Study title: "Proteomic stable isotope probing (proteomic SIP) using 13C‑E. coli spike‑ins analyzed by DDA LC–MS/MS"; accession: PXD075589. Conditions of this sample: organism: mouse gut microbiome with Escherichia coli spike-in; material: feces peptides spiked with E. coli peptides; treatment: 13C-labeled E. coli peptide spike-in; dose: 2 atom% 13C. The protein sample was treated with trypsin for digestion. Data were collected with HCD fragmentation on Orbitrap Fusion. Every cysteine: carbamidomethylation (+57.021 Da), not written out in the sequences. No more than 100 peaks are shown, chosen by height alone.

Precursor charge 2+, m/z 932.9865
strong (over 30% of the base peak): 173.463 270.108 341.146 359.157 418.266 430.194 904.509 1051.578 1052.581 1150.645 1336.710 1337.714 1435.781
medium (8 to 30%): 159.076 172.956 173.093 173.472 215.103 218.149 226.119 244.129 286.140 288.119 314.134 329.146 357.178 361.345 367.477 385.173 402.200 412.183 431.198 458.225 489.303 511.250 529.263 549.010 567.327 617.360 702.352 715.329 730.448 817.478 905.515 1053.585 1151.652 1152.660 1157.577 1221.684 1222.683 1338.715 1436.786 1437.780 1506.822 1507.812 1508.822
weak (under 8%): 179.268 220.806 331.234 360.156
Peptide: DATAAVDAVFSSIQASLAK, firm
Theoretical neutral mass: 1863.9578 Da; Precursor mass error: +0.3 ppm; Intensity explained: 82%; Bonds covered: 15 of 18; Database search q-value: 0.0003
Annotated peaks:
y2 218.149
y3 331.234
y4 418.266
y5 489.303
y6 617.360
y7 730.448
y8 817.478
y9 904.509
y10 1051.578
y11 1150.645
y12 1221.684
y13 1336.710
y14 1435.781
y15 1506.822
b3 288.119
b4 359.157
b5 430.194
b6 529.263
b8 715.329
b3-H2O 270.108
b4-H2O 341.146
b5-H2O 412.183
b6-H2O 511.250
a2 159.076
a5 402.200
internal-AT 173.093
internal-VD 215.103
internal-ATA-H2O 226.119
internal-ATA 244.129
internal-AVD 286.140
internal-AAVD 357.178
b5 M+1 431.198
y9 M+1 905.515
y10 M+1 1052.581
y10 M+2 1053.585
y11 M+1 1151.652
y11 M+2 1152.660
y12 M+1 1222.683
y13 M+1 1337.714
y13 M+2 1338.715
y14 M+1 1436.786
y14 M+2 1437.780
y15 M+1 1507.812
y15 M+2 1508.822